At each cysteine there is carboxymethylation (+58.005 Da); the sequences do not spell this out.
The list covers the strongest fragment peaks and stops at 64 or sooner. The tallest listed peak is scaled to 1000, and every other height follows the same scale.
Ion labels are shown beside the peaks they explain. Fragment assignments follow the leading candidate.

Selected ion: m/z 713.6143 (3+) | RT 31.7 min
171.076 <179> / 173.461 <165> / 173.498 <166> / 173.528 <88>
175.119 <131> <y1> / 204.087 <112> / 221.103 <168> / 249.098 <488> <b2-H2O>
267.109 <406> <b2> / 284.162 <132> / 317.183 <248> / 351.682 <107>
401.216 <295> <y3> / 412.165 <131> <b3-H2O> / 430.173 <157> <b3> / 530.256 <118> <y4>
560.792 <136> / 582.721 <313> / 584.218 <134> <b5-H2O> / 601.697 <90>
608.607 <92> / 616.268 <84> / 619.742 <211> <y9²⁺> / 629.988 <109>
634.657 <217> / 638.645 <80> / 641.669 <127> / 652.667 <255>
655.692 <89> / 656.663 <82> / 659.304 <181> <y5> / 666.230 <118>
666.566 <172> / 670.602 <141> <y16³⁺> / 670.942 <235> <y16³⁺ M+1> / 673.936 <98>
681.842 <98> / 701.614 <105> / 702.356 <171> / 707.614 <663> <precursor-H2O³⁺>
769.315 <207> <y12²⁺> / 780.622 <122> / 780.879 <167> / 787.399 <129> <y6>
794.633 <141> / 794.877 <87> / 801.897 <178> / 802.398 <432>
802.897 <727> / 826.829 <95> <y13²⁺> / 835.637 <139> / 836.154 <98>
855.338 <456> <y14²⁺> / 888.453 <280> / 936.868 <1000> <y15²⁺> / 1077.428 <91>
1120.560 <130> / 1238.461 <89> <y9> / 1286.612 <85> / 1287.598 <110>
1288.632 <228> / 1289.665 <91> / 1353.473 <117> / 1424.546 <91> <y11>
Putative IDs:
- EHYGDLADCCEKEEPER (0.99)
Modifications: only the fixed ones; Chemical formula: C86H127N23O37S2; Calculated monoisotopic mass: 2137.8205 Da; Bonds covered: 12 of 16; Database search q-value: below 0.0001; Observed mass: 2137.821 Da; Residues the ladder does not order: A7-D8, C9-E11, P15-E16

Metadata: organism=Sus scrofa. Conditions of this sample: material: vocal fold; treatment: native (not decellularized). enzyme=trypsin. Instrument: Orbitrap Fusion.